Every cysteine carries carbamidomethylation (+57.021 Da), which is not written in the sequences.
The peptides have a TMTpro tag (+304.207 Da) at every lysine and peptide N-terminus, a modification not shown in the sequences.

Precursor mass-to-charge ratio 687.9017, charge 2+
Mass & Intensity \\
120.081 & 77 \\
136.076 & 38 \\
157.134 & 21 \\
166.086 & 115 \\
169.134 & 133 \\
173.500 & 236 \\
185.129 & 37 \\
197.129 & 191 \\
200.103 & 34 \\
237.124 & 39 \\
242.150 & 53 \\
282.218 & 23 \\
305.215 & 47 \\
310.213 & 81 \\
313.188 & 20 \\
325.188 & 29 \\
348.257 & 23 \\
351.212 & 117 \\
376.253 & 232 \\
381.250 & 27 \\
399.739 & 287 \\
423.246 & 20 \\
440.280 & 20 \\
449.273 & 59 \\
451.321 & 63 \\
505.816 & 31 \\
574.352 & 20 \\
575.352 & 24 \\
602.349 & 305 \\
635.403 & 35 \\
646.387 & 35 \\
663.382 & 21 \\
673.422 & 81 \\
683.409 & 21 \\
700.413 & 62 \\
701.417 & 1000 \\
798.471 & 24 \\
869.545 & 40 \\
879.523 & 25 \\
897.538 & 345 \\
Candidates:
  APEVPVIAGAF [99%]
Modified residues: only the fixed ones
Chemical formula: C59[13C]7H104N12[15N]2O17
Calculated monoisotopic mass: 1373.7879 Da
Cleavages seen: 7 of 10
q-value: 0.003
Source protein: Large ribosomal subunit protein mL39 (Mrpl39, Q9JKF7)
Peptide ends: one end was not made by the enzyme
Order taken from the database: P2-E3, I7-G9
Interpreted peaks: 120.081 is imm. F; 157.134 is internal IA-CO; 166.086 is y1; 169.134 is internal VP-CO; 185.129 is internal IA; 197.129 is internal VP; 200.103 is internal AGA; 237.124 is y2; 242.150 is internal IAG; 305.215 is cleaved tag; 310.213 is internal PVI; 313.188 is internal IAGA; 348.257 is a1; 376.253 is b1; 381.250 is internal PVIA; 574.352 is a3; 602.349 is b3; 673.422 is a4; 683.409 is b4-H2O; 701.417 is b4; 798.471 is b5; 869.545 is a6; 879.523 is b6-H2O; 897.538 is b6

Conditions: The sample was sourced from Mus musculus. Digestion protease: trypsin. Which instrument and fragmentation? Orbitrap Fusion and HCD.